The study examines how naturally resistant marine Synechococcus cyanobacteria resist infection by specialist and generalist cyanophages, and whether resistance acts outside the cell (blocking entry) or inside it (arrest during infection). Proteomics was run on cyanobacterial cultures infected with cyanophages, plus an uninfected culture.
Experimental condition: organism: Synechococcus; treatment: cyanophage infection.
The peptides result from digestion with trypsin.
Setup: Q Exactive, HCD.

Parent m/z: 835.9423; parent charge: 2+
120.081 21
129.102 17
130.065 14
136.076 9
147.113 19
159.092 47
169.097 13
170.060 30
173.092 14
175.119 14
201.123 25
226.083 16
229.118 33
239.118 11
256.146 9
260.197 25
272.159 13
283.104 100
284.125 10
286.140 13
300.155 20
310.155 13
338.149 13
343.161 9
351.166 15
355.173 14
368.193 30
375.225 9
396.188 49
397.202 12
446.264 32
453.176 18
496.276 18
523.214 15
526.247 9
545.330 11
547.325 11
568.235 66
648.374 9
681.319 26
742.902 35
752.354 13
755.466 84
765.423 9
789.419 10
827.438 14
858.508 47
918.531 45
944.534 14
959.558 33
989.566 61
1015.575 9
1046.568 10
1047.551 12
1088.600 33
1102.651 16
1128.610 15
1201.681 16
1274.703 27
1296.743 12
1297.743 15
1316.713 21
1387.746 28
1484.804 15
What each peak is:
- y1, 147.113
- y2, 260.197
- y4, 547.325
- y5, 648.374
- y7, 858.508
- y8, 959.558
- y9, 1088.600
- y10, 1201.681
- y11, 1316.713
- y12, 1387.746
- y13, 1484.804
- y13++, 742.902
- b3, 355.173
- y1-H2O, 129.102
- a2, 256.146
- parent-NH3++, 827.438
- internal PAD, 284.125
- internal ADL, 300.155
- imm W, 159.092
Sequence: WPADLETPLTTWLK
Estimated probability: 99%
PTMs: none | Formula: C80H119N17O22 | Theoretical neutral mass: 1669.8716 Da | Matched intensity: 29% | Order not fixed by the main ion series: P8-L9, T11-W12